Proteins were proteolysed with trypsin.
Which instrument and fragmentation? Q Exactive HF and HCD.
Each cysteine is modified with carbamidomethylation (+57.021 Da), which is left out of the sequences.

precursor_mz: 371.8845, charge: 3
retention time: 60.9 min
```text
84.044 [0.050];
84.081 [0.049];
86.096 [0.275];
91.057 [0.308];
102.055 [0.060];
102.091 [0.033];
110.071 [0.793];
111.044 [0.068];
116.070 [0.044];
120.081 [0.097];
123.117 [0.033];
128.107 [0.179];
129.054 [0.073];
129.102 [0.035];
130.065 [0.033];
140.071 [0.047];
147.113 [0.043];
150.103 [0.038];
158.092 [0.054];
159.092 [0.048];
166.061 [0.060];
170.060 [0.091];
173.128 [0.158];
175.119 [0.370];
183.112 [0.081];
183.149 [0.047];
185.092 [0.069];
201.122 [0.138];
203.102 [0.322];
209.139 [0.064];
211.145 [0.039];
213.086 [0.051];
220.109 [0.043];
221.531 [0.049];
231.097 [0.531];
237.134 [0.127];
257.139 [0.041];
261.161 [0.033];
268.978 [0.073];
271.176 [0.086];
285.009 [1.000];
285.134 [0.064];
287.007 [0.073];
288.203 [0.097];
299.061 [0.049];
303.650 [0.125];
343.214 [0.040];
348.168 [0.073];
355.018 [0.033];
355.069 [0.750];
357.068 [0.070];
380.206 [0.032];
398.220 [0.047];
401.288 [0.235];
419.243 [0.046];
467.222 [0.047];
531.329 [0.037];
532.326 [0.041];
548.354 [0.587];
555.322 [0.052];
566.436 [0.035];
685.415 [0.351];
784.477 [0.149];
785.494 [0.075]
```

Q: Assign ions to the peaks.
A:
* 84.044 = immonium E-H2O
* 86.096 = immonium L/I
* 102.055 = immonium E
* 110.071 = immonium H
* 120.081 = immonium F
* 158.092 = y1-NH3
* 173.128 = a2
* 175.119 = y1
* 183.112 = b2-H2O
* 201.122 = b2
* 271.176 = y2-NH3
* 288.203 = y2
* 343.214 = y5 2+
* 398.220 = int HFL
* 401.288 = y3
* 467.222 = int TEVH
* 531.329 = y4-NH3
* 548.354 = y4
* 685.415 = y5
* 784.477 = y6

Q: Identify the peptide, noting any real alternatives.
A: VTEVHFLLR
How sure: very strong

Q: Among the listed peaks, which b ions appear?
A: b2.

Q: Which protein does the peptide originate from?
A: Exostosin-like 3 (EXTL3, O43909, Homo sapiens), residues 490 to 498.

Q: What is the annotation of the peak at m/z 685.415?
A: The ion at m/z 685.415 is y5, corresponding to the last 5 residues (HFLLR), charge 1+.